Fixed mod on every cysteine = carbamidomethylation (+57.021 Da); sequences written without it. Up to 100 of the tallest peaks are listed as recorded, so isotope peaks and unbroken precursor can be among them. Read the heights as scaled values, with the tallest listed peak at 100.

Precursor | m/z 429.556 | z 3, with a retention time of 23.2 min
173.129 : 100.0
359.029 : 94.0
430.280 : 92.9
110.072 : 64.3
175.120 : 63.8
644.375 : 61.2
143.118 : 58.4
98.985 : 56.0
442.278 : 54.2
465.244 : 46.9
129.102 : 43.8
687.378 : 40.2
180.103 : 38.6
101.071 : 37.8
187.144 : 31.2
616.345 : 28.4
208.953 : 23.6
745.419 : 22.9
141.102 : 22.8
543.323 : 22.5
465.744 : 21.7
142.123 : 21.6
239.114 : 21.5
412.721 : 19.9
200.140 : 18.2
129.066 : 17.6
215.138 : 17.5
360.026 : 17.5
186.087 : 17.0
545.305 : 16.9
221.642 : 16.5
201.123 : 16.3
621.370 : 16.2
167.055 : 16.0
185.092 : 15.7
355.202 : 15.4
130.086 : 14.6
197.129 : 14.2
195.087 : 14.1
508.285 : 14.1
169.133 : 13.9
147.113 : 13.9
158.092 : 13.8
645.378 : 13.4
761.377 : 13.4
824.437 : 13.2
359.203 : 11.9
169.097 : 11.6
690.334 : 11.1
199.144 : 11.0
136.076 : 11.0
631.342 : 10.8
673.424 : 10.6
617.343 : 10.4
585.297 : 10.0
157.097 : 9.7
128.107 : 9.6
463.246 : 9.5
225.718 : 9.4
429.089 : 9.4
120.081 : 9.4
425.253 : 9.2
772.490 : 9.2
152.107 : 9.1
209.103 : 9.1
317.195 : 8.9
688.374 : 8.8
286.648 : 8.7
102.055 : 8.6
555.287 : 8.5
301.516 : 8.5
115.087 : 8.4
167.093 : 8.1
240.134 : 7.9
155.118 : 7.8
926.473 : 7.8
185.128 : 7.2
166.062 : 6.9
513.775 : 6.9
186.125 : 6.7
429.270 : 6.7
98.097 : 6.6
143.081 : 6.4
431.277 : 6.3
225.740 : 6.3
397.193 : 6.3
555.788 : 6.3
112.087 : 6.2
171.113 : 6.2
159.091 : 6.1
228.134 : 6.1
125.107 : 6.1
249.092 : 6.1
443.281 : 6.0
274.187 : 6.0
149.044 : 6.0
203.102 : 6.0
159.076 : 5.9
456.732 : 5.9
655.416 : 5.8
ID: IM[+15.9949]TTHAADLAAR [very high]
Modified residues: oxidation on M2
Calculated monoisotopic mass: 1285.6449 Da
Bonds covered: 8 of 11
Residues whose order the peaks leave open: I1-M2, D8-L9
Interpreted peaks: 110.072 imm. H | 175.120 y1 | 687.378 y7 | 616.345 y6 | 412.721 y8++ | 545.305 y5 | 197.129 b2-CH4SO | 158.092 y1-NH3 | 824.437 y8 | 617.343 y6 isotope | 463.246 y9++ | 317.195 y3 | 513.775 y10++ | 112.087 imm. R-NH3

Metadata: The biological material was derived from Streptomyces peucetius subsp. caesius. Protease used: trypsin. Spectra were recorded on Q Exactive HF using HCD fragmentation.